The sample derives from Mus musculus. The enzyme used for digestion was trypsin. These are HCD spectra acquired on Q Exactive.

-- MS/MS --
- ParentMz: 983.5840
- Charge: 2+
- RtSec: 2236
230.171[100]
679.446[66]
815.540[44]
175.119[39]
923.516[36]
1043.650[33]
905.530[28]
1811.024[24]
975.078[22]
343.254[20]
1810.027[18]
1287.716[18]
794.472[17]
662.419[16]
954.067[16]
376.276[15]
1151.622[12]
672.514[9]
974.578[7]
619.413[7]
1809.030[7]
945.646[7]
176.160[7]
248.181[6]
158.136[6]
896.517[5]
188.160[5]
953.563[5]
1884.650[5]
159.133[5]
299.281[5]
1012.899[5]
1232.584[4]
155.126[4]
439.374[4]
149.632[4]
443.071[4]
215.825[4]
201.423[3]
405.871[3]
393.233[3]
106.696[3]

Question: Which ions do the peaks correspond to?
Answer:
y1 +R 175.119
y3 +FK(tmt) 679.446
y4 +D 794.472
y5 +E 923.516
y7 +ID 1151.622
b1 +(tmt)-L 343.254
b3 +K(tmt)D 815.540
b5 +ID 1043.650
b7 +ED 1287.716
y3-NH3 662.419
a2 672.514
p-H2O^2 974.578
p-NH3^2 975.078
whole tag 230.171

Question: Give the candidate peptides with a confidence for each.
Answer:
#1 (tmt)-LK(tmt)DIDEDFK(tmt)R [confident, 99%]